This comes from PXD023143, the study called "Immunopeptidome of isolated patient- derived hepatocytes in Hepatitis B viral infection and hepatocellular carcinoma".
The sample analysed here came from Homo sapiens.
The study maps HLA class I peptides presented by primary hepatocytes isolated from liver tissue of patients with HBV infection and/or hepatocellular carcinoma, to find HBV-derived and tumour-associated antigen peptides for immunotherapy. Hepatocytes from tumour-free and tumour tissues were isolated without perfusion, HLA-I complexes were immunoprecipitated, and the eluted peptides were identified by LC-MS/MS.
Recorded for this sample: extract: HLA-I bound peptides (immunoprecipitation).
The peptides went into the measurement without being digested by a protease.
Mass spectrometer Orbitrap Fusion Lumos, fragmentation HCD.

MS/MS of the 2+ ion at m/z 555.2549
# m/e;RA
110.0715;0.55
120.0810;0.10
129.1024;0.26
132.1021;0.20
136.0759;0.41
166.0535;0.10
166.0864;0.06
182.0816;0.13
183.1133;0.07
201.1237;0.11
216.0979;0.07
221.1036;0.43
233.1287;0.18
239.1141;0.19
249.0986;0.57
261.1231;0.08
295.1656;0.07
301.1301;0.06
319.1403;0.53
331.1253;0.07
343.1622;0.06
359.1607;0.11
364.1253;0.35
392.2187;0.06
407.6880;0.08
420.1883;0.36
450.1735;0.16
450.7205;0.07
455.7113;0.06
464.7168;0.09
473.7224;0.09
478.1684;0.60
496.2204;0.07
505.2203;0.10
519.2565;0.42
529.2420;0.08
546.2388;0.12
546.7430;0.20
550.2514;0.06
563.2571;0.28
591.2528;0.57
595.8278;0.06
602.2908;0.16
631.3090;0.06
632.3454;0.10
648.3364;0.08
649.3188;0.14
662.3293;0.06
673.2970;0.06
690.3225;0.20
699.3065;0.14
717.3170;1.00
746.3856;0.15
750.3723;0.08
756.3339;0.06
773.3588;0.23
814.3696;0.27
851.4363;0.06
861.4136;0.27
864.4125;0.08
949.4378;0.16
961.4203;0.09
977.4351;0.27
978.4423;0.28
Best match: [-17.0265]-QHDNIVTHY (almost certain)
Mods: cyclisation to pyroglutamate on the N-terminus
Formula: C49H68N14O16
Monoisotopic mass: 1108.4938 Da
Precursor error: +1.3 ppm
Explained intensity: 59%
Cleavages seen: 7 of 8
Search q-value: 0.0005
From protein: General vesicular transport factor p115 (USO1, O60763)
Location: 647-655
Taxon: Homo sapiens
Residues whose order the peaks leave open: Q1-H2
Marked peaks:
478.1684 b4
249.0986 b2
591.2528 b5
110.0715 immonium H
319.1403 y2
221.1036 a2
519.2565 y4
136.0759 immonium Y
420.1883 y3
364.1253 b3
563.2571 a5
861.4136 y7
773.3588 b7-H2O
546.7430 precursor-NH3++
690.3225 b6
239.1141 int TH
450.1735 a4
746.3856 y6
182.0816 y1
201.1237 int VT
632.3454 y5
464.7168 b8++
183.1133 int VT-H2O
673.2970 b6-NH3
455.7113 b8-H2O++
301.1301 y2-H2O
662.3293 a6
343.1622 int DNI